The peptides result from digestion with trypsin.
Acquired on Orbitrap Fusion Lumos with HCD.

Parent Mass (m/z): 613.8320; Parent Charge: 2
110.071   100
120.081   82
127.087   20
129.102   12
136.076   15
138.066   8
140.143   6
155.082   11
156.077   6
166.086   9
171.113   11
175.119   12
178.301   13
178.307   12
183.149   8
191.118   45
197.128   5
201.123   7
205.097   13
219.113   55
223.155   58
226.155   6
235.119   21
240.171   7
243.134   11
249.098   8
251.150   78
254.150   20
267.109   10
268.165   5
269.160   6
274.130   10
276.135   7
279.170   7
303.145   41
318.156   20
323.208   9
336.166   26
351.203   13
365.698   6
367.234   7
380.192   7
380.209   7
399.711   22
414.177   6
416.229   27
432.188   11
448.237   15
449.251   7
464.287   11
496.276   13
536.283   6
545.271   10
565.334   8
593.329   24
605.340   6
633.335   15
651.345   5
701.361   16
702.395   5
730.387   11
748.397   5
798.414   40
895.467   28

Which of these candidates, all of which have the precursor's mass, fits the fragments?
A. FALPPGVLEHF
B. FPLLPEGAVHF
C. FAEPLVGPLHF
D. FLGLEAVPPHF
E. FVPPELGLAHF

A: FALPPGVLEHF.

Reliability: 0.99
Assigned peaks:
m/z 166.086: y1
m/z 303.145: y2
m/z 432.188: y3
m/z 545.271: y4
m/z 701.361: y6
m/z 798.414: y7
m/z 399.711: y7++
m/z 895.467: y8
m/z 448.237: y8++
m/z 219.113: b2
m/z 414.177: y3-H2O
m/z 191.118: a2
m/z 127.087: int(PG-CO)
m/z 155.082: int(PG)
m/z 243.134: int(LE)
m/z 249.098: int(EH-H2O)
m/z 254.150: int(PGV)
m/z 267.109: int(EH)
m/z 351.203: int(PPGV)
m/z 367.234: int(PGVL)
m/z 380.192: int(LEH)
m/z 464.287: int(PPGVL)
m/z 496.276: int(PGVLE)
m/z 593.329: int(PPGVLE)
m/z 633.335: int(PGVLEH)
m/z 110.071: imm H
m/z 120.081: imm F